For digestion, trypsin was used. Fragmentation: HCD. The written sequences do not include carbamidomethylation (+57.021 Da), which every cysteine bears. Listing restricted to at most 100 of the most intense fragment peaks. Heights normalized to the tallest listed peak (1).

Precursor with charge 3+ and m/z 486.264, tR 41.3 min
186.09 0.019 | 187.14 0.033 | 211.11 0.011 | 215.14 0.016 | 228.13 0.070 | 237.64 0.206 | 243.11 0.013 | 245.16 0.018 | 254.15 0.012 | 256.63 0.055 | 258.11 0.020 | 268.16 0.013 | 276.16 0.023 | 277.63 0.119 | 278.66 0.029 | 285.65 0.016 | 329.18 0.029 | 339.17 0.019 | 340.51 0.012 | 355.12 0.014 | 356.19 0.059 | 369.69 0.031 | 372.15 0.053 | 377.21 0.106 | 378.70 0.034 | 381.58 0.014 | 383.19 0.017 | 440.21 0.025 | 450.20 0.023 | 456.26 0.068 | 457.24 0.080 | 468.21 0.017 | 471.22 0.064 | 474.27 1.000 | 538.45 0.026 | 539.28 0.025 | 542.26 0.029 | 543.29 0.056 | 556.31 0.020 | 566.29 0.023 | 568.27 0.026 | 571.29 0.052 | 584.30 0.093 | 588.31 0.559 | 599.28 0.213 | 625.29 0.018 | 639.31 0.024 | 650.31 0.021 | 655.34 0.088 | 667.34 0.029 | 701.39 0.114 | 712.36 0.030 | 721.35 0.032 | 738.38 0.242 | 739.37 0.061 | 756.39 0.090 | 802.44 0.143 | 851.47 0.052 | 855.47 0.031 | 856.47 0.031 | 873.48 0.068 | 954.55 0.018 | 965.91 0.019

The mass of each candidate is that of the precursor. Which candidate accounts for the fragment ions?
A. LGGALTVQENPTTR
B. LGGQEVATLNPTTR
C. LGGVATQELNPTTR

LGGQEVATLNPTTR, listed as B.

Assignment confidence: firm
What each peak is: 276.16 -> y2; 377.21 -> y3; 474.27 -> y4; 237.64 -> y4 2+; 588.31 -> y5; 701.39 -> y6; 802.44 -> y7; 873.48 -> y8; 228.13 -> b3; 356.19 -> b4; 584.30 -> b6; 655.34 -> b7; 756.39 -> b8; 456.26 -> y4-H2O; 457.24 -> y4-NH3; 571.29 -> y5-NH3; 285.65 -> y5-H2O 2+; 855.47 -> y8-H2O; 954.55 -> y9-H2O; 339.17 -> b4-NH3; 468.21 -> b5-NH3; 566.29 -> b6-H2O; 738.38 -> b8-H2O; 851.47 -> b9-H2O; 186.09 -> internal-GQ; 187.14 -> internal-TL-CO; 215.14 -> internal-TL; 243.11 -> internal-GGQ; 258.11 -> internal-QE; 329.18 -> internal-TLN; 372.15 -> internal-GGQE; 856.47 -> y8-H2O M+1